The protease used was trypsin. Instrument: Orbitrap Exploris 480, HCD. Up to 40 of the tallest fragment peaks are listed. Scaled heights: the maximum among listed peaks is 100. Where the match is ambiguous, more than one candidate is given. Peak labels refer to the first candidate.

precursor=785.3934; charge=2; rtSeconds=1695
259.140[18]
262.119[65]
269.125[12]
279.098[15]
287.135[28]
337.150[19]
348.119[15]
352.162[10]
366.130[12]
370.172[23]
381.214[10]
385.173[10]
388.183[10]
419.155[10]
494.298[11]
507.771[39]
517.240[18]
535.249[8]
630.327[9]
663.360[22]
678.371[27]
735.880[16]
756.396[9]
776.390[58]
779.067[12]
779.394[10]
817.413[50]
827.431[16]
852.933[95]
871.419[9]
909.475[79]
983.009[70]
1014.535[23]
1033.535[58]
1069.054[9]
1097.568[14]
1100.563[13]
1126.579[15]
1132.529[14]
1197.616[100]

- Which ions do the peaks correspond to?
  381.214 [y3], 494.298 [y4], 663.360 [y12 2+], 756.396 [y6], 776.390 [prec-H2O 2+], 827.431 [y7], 909.475 [y8-NH3], 1100.563 [y10], 1197.616 [y11]

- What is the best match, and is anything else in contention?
  1. EDKPSSVAFDLFSK (0.99)
Another precursor seems to contribute: TGGATFLAYDLIDKAPEERER, charge 3, m/z 784.73; its peaks: 287.135 [b4], 388.183 [b5], 535.249 [b6], 1014.535 [y8]